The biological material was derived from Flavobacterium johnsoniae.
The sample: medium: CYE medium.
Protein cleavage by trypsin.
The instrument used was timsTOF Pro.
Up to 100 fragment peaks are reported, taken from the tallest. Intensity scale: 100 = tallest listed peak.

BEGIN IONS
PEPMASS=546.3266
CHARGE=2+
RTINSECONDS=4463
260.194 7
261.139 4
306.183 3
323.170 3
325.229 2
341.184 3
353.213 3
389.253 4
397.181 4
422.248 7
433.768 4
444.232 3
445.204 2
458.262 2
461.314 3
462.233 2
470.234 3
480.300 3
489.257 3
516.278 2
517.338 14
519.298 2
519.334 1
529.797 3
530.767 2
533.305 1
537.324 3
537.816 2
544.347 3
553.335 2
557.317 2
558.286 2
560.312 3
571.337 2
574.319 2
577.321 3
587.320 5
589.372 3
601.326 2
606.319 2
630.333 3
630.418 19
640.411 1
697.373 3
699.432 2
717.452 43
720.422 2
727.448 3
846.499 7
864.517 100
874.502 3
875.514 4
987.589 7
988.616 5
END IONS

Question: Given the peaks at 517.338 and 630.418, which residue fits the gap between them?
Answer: The residue mass of leucine or isoleucine (L/I) is 113.084, which matches the gap of 113.080.

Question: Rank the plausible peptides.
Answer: NIFSIGTVLK (99%)

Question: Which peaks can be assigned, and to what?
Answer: 260.194 y(2) | 444.232 b(4)-H2O | 445.204 b(4)-NH3 | 462.233 b(4) | 480.300 y(9)-H2O 2+ | 517.338 y(5) | 537.324 prec-H2O 2+ | 537.816 prec-NH3 2+ | 557.317 b(5)-H2O | 558.286 b(5)-NH3 | 630.418 y(6) | 699.432 y(7)-H2O | 717.452 y(7) | 846.499 y(8)-H2O | 864.517 y(8)